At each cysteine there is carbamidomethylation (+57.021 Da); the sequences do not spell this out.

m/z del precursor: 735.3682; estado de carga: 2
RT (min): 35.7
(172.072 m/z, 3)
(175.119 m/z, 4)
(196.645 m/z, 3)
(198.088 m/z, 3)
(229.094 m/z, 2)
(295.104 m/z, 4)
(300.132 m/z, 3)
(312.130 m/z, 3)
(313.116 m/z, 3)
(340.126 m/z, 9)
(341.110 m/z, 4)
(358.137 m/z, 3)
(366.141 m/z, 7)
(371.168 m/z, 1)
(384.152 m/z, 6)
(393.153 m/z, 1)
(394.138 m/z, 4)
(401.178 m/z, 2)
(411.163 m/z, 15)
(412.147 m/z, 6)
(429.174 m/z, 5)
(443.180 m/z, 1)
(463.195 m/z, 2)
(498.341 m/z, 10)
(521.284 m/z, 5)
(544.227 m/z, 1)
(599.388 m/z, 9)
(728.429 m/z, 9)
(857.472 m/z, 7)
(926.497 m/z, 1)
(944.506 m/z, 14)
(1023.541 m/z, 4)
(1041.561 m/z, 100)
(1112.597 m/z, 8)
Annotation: 175.119 (y1 +R); 498.341 (y4 +PLL); 599.388 (y5 +T); 728.429 (y6 +E); 857.472 (y7 +E); 944.506 (y8 +S); 1041.561 (y9 +P); 521.284 (y9^2+); 1112.597 (y10 +A); 358.137 (b4); 429.174 (b5 +A); 926.497 (y8-18); 1023.541 (y9-18); 340.126 (b4-18); 341.110 (b4-17); 411.163 (b5-18); 412.147 (b5-17); 401.178 (a5); 172.072 (GN internal); 229.094 (GGN internal); 300.132 (GGNA internal); 443.180 (PSEE internal); 544.227 (PSEET internal)
Possible peptides:
* EGGNAPSEETPLLR (prob. 0.99)
Mods: none
Molecular formula: C61H100N18O24
Mass error: +4.1 ppm
Matched intensity: 86%
Bonds covered: 8 of 13
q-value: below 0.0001
From protein: Uncharacterized protein (SMACR_07956, A0A8S8ZUN1)
Position in protein: 391-404
Order not shown by the fragments: E1-N4, P11-L13

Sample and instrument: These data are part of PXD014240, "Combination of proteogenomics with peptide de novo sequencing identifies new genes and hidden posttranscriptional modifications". This one is from Sordaria macrospora. Digestion enzyme: trypsin.